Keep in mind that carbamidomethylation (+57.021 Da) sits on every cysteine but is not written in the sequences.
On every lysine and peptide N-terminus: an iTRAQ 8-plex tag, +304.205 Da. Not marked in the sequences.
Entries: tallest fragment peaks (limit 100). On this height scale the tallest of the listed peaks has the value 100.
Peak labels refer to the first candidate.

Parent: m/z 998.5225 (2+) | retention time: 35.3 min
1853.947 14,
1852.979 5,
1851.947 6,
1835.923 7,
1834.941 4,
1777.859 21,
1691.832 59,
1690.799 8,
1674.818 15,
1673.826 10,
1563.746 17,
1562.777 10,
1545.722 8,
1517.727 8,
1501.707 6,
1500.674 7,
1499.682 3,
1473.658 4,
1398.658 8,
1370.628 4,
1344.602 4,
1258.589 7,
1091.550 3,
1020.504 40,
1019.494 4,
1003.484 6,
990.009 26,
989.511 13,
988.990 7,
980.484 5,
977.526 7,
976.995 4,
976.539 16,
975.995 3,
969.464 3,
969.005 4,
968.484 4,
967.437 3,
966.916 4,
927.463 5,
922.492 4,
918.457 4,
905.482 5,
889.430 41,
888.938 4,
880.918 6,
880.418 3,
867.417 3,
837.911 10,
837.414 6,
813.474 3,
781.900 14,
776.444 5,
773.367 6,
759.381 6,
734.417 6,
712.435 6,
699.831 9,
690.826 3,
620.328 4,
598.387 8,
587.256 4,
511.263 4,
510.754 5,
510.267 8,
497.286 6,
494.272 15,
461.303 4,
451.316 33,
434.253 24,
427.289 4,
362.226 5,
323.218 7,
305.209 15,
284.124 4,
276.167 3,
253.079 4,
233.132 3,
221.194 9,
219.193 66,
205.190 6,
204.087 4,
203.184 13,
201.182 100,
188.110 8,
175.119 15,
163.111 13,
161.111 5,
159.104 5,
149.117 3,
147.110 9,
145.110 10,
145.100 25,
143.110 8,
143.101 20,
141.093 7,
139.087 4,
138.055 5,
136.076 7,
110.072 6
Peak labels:
- 451.32: y1
- 598.39: y2
- 712.44: y3
- 813.47: y4
- 976.54: y5
- 1091.55: y6
- 1562.78: y9
- 781.90: y9^2
- 434.25: b1
- 620.33: b2
- 776.44: b3
- 905.48: b4
- 1020.50: b5
- 510.75: b5^2
- 1398.66: b8
- 699.83: b8^2
- 1545.72: b9
- 773.37: b9^2
- 1003.48: b5-NH3
- 690.83: b8-H2O^2
- 1517.73: a9
- 989.51: parent-H2O^2
- 990.01: parent-NH3^2
- 587.26: int WRED
- 136.08: imm. Y
- 305.21: intact tag
Leading candidate: EWREDYTNFK
Conf.: 0.99
Molecular formula: C77[13C]14H134N22[15N]2O26
Monoisotopic mass: 1995.0311 Da
Precursor error: -0.4 ppm
Matched intensity: 28%
Bonds covered: 9 of 9
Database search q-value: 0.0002
Protein's organism: Penaeus vannamei

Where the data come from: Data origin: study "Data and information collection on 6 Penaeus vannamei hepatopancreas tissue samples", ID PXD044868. The sample is from Penaeus vannamei. Conditions of this sample: material: hepatopancreas; treatment: white spot syndrome virus infection; time: 12 h post infection. The sample was digested using trypsin. The data come from Q Exactive HF.